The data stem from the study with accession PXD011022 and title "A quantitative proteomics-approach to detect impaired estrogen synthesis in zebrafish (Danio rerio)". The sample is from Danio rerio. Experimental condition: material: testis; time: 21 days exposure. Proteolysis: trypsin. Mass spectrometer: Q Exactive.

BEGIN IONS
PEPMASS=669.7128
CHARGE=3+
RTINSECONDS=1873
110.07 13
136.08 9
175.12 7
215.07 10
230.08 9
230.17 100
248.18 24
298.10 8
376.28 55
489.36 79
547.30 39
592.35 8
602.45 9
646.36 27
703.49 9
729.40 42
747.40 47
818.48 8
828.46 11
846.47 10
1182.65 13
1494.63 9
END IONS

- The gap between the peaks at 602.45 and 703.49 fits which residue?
  The observed gap, 101.04, agrees with the residue mass of threonine (T), 101.05.

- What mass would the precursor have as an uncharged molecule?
  Evaluating 3 × (m/z − 1.00728) gives 2006.117 Da.

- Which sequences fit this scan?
  [TMT6plex]-ESTVTVTNDGATILK[TMT6plex], 0.99

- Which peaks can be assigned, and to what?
    230.17 whole tag
  489.36 y2
  376.28 y1
  747.40 b5
  729.40 b5-H2O
  547.30 b3
  646.36 b4
  828.46 b6-H2O
  846.47 b6
  602.45 y3
  230.08 internal-ND
  703.49 y4
  818.48 a6

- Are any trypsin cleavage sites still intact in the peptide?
  None present.